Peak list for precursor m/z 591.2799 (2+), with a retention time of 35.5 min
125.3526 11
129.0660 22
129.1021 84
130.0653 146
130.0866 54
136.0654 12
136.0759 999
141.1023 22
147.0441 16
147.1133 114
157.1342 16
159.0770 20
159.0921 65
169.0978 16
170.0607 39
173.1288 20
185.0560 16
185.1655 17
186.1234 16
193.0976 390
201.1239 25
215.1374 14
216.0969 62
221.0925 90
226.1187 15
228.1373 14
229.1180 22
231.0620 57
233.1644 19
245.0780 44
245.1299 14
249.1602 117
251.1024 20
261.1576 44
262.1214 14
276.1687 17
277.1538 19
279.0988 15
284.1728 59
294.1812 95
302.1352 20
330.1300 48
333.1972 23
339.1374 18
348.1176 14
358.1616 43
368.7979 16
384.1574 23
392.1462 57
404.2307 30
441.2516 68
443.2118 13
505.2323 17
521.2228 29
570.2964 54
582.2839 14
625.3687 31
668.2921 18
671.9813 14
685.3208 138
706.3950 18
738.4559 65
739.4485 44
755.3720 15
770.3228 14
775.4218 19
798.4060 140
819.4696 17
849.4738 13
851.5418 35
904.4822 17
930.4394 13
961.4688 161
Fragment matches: 147.1133 [y1], 294.1812 [y2], 441.2516 [y3], 570.2964 [y4], 685.3208 [y5], 798.4060 [y6], 961.4688 [y7], 221.0925 [b2], 384.1574 [b3], 129.1021 [y1-H2O], 130.0866 [y1-NH3], 277.1538 [y2-NH3], 668.2921 [y5-NH3], 193.0976 [a2], 201.1239 [internal-ID-CO], 229.1180 [internal-ID], 245.0780 [internal-DE], 358.1616 [internal-IDE], 392.1462 [internal-DEF], 505.2323 [internal-IDEF], 521.2228 [internal-YIDE], 136.0759 [immonium Y]
Putative IDs:
  GYYIDEFFK - very strong, 99%
Formula: C59H76N10O16; Precursor error: +1.0 ppm; Cleavages seen: 7 of 8; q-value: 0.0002; Neutral mass: 1180.545 Da

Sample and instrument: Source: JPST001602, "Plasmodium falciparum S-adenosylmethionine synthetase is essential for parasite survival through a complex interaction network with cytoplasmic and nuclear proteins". Sample details: organism: Plasmodium falciparum; strain: NF54; extract: streptavidin pull-down of biotinylated proteins; method: nanoLC-MS/MS Orbitrap Exploris 480 DDA positive mode. Enzyme used for proteolysis: trypsin. The experiment used HCD for fragmentation.